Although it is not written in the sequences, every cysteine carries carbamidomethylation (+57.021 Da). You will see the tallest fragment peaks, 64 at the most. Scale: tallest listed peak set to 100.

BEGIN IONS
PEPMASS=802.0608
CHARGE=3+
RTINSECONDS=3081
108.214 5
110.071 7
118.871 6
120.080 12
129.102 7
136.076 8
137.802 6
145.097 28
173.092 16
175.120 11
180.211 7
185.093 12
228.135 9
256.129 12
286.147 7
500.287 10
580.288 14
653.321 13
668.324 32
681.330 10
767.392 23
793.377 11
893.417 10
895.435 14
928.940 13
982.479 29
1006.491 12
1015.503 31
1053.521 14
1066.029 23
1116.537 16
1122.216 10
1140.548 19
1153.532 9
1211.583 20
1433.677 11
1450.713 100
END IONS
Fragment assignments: y1 +R at 175.120, y5 at 668.324, y6 +V at 767.392, y7 +Q at 895.435, y8 +S at 982.479, y9 +A at 1053.521, y10 +S at 1140.548, y11 +A at 1211.583, y14 +PAA at 1450.713, y20^2+ at 1015.503, y21^2+ +T at 1066.029, y22^2+ +T at 1116.537, b2 +TA at 173.092, y14-NH3 at 1433.677, y18-NH3^2+ at 928.940, y20-H2O^2+ at 1006.491, b3-H2O at 256.129, a2 at 145.097, internal-VQ at 228.135, imm. H at 110.071, imm. F at 120.080
ID: TATTGVQTGHPAAASASQVSCVFR
Posterior probability: 0.99
Next best: none found
Modifications: only the fixed ones
Elemental formula: C100H162N32O35S
Calculated mass: 2403.1601 Da
Share of listed intensity explained: 76%
Bonds covered: 12 of 23
Protein match: Uncharacterized protein (TGME49_202220, S8F387)
Precursor neutral mass: 2403.161 Da
Order not shown by the fragments: T1-A2, G5-H10, P11-A13, S20-F23

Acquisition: Sample organism: Toxoplasma gondii ME49. Experimental condition: strain: ME49; extract: in-gel tryptic digest. enzyme=trypsin. Measured on Orbitrap Eclipse.